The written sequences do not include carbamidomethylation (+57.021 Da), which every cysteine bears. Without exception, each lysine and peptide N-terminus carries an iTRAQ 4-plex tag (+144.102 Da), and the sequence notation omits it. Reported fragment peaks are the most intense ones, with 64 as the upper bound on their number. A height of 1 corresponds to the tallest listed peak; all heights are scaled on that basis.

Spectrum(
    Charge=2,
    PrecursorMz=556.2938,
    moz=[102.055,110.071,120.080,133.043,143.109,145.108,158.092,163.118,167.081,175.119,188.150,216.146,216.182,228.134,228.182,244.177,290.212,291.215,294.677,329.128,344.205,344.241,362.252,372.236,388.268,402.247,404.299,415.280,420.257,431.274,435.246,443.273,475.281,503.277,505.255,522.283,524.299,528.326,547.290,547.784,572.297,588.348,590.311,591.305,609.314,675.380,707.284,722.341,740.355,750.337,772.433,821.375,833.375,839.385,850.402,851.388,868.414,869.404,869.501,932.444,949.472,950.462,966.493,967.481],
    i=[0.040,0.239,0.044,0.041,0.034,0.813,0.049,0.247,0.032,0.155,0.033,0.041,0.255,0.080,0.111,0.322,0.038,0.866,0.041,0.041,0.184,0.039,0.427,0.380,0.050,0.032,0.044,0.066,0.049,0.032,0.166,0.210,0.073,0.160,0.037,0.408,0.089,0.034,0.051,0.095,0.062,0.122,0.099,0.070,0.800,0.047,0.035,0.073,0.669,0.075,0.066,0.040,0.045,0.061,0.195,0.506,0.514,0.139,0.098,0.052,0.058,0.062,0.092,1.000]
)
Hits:
* VQMSCAK, 0.99
Modifications: only the fixed ones | Explained intensity: 64% | Bonds covered: 6 of 6 | Protein: Leucine rich repeat containing 37A (Lrrc37a, B1AWG4) | Position in protein: 3105-3111 | Neutral mass: 1110.573 Da | Order not fixed by the main ion series: none
Labelled peaks: y1 (291.215), intact tag (145.108), y4 (609.314), y5 (740.355), y6 (868.414), y6-NH3 (851.388), y2 (362.252), y3 (522.283), b2 (372.236), b1 (244.177), a1 (216.182), y6-H2O (850.402), b3 (503.277), b4 (590.311), parent-NH3++ (547.784), b5 (750.337), y5-H2O (722.341), a3 (475.281), y4-H2O (591.305), b4-H2O (572.297), parent-H2O++ (547.290), C(cam) immonium (133.043), b6 (821.375), a2 (344.241), y3-NH3 (505.255)

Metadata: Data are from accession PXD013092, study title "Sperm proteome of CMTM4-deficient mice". The biological source of the sample is Mus musculus. Sample details: material: sperm; itraq mix: Cmtm4 knockout and wild type. Cleavage enzyme: trypsin. Instrument | Q Exactive.